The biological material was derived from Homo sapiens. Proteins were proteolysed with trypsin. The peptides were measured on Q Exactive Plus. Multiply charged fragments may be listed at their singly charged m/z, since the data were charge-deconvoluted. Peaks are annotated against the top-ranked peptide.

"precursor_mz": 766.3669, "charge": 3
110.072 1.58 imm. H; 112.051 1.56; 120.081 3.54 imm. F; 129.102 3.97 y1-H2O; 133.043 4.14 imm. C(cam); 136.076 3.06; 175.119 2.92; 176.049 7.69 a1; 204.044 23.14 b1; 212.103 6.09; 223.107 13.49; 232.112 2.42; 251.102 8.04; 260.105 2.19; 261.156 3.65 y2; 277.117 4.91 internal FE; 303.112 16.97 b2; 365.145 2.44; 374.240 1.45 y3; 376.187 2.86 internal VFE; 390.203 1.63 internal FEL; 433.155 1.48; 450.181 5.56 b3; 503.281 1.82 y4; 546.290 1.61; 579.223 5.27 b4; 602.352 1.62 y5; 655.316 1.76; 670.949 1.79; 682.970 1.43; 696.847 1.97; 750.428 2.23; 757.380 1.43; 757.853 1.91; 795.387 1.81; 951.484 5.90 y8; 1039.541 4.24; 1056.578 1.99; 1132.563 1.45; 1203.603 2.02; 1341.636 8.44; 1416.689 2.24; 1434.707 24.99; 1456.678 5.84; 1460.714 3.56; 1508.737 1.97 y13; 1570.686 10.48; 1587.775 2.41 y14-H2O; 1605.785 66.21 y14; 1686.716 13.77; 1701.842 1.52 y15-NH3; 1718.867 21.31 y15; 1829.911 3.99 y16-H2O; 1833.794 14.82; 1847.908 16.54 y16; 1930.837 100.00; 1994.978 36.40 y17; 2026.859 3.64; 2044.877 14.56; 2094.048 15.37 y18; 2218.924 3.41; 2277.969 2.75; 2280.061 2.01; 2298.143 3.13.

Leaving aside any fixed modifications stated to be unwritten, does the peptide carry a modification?
Yes, the peptide bears carbamylation on the N-terminus and carbamidomethylation on C1.

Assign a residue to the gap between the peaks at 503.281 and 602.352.
The difference is 99.071, which corresponds to valine (V), residue mass 99.068.

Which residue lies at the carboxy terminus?
The residue is lysine (K).

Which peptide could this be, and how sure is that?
{"(carb)-C(cam)VFELPAENDKPHDVEINK": "very likely, 90%"}

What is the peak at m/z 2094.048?
The peak at m/z 2094.048 comes from y18, that is, the last 18 residues (VFELPAENDKPHDVEINK), charge 1+.

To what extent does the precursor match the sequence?
Calc. m/z 766.3671, error -0.2 ppm.

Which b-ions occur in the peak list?
b1, b2, b3 and b4.